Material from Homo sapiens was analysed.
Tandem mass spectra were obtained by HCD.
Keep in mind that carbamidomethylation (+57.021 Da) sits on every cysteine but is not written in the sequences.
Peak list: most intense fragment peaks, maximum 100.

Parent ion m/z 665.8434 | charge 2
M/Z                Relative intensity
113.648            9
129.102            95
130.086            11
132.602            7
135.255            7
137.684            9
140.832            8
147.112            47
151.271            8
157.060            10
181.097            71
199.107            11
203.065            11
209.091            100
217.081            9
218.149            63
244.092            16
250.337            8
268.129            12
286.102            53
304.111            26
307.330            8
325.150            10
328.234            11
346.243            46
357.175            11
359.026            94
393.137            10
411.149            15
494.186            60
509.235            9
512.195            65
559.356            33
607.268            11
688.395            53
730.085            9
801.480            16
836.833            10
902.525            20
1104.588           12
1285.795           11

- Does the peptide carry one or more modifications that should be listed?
  No modification to report.

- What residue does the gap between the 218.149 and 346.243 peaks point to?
  They sit 128.094 apart, and that matches lysine (K) (residue mass 128.095).

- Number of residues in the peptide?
  12 amino acid residues.

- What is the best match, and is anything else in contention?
  EPSDTIENVKAK
Confidence in the match: 0.99

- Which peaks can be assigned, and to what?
  - b_2-H2O, 209.091
- y_1-H2O, 129.102
- b_5-H2O, 512.195
- y_2, 218.149
- SDT-H2O internal, 286.102
- y_6, 688.395
- y_1, 147.112
- y_3, 346.243
- y_5, 559.356
- SDT internal, 304.111
- y_8, 902.525
- y_7, 801.480
- EN internal, 244.092
- b_4-H2O, 411.149
- y_10, 1104.588
- IEN internal, 357.175
- SD internal, 203.065
- y_3-H2O, 328.234
- y_1-NH3, 130.086
- a_2, 199.107
- DT internal, 217.081

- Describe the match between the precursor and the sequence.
  Taking 665.8461 as the calculated m/z, the error equals -4.0 ppm.

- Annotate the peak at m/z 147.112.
  m/z 147.112 is labelled y_1, which refers to the last residue (K), charge 1+.

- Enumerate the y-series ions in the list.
  y1, y2, y3, y5, y6, y7, y8 and y10.

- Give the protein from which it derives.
  Ubiquitin-ribosomal protein eL40 fusion protein (UBA52, P62987), residues 18 to 29 (other genes whose proteins hold it: 3).